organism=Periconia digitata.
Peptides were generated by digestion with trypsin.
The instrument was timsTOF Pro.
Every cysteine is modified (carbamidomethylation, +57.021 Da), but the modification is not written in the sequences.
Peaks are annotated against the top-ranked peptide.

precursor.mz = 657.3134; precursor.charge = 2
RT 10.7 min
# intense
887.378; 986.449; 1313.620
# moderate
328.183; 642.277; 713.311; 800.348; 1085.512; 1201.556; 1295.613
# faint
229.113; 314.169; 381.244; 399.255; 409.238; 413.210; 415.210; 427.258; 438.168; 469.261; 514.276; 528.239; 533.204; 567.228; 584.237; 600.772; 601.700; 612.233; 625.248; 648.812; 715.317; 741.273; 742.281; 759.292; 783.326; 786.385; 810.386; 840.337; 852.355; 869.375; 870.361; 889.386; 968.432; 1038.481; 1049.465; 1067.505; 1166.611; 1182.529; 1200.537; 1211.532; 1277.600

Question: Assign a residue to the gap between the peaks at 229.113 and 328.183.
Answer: With a residue mass of 99.068, valine (V) matches the gap of 99.070.

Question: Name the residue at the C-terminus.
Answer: It is lysine (K).

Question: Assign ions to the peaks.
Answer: 413.210 [y3]; 528.239 [y4]; 642.277 [y5]; 713.311 [y6]; 800.348 [y7]; 887.378 [y8]; 986.449 [y9]; 1085.512 [y10]; 1200.537 [y11]; 600.772 [y11^2+]; 229.113 [b2]; 328.183 [b3]; 427.258 [b4]; 514.276 [b5]; 786.385 [b8]; 1038.481 [b10]; 625.248 [y5-NH3]; 783.326 [y7-NH3]; 869.375 [y8-H2O]; 870.361 [y8-NH3]; 968.432 [y9-H2O]; 1067.505 [y10-H2O]; 1182.529 [y11-H2O]; 409.238 [b4-H2O]; 399.255 [a4]; 1313.620 [p]; 314.169 [int DVV]; 438.168 [int ANDH]

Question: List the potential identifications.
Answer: IDVVSSANDHEK [0.99]

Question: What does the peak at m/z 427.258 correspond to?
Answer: The ion at m/z 427.258 is b4, corresponding to the first 4 residues (IDVV), charge 1+.